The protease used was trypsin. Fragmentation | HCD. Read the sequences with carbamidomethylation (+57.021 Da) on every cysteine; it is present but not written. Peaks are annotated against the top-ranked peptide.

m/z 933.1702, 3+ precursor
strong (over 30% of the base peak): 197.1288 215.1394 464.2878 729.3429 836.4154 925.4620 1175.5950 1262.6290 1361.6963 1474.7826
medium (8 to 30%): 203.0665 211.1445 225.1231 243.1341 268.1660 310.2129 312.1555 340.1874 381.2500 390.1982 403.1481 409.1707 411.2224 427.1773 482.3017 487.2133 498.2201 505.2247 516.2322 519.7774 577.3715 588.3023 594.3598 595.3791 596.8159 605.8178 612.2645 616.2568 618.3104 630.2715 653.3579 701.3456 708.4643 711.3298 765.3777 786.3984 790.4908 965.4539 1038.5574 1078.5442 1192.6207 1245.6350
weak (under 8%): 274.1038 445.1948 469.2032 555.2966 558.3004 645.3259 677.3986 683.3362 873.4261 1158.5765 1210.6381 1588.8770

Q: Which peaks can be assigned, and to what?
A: 197.1288 -> internal VP, 203.0665 -> internal SD, 211.1445 -> internal PL, 215.1394 -> a2, 225.1231 -> b2-H2O, 243.1341 -> b2, 274.1038 -> internal SDA, 310.2129 -> internal PVI, 312.1555 -> b3-H2O, 340.1874 -> internal PLE, 381.2500 -> internal PVIA, 390.1982 -> y3, 411.2224 -> internal PLEA, 445.1948 -> b4, 482.3017 -> internal PVIAT, 487.2133 -> y4-H2O, 498.2201 -> b5-H2O, 505.2247 -> y4, 516.2322 -> b5, 588.3023 -> y10 2+, 595.3791 -> internal PVIATI, 612.2645 -> b7-H2O, 618.3104 -> y5, 630.2715 -> b7, 701.3456 -> a8, 711.3298 -> b8-H2O, 729.3429 -> b8, 765.3777 -> y6, 836.4154 -> y7, 925.4620 -> b10, 965.4539 -> y8, 1038.5574 -> b11, 1078.5442 -> y9, 1158.5765 -> y10-NH3, 1175.5950 -> y10, 1192.6207 -> b13-H2O, 1210.6381 -> b13, 1262.6290 -> y11, 1361.6963 -> y12, 1474.7826 -> y13

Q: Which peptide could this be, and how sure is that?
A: EISDAGGVPVIATILVSPLEAFLDNEK 0.99

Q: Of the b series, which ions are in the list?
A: b2, b4, b5, b7, b8, b10, b11 and b13.

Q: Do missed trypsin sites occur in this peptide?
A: Missed sites: 0.